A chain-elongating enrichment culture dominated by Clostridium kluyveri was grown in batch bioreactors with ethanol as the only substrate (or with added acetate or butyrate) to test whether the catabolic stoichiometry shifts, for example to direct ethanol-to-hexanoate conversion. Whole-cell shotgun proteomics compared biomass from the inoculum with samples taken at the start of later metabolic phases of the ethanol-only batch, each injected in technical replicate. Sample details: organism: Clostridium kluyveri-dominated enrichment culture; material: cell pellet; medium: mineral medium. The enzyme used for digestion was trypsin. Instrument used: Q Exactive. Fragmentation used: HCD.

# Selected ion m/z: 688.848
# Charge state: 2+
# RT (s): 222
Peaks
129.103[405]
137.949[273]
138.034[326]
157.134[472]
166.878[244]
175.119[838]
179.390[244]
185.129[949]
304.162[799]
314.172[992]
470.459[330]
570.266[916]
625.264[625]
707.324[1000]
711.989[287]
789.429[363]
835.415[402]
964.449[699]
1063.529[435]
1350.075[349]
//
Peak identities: y5+ 707.324 | b3+ 314.172 | b2+ 185.129 | y4+ 570.266 | y1+ 175.119 | y2+ 304.162 | a2+ 157.134 | y8+ 1063.529 | y6+ 835.415 | b7-H2O+ 789.429
Top candidate: IAEVEKHHEER (very strong)
Formula: C58H93N19O20
Intensity explained: 65%
Bonds covered: 7 of 10
Precursor neutral mass: 1375.681 Da
Residues the ladder does not order: I1-A2, V4-E5, H8-E9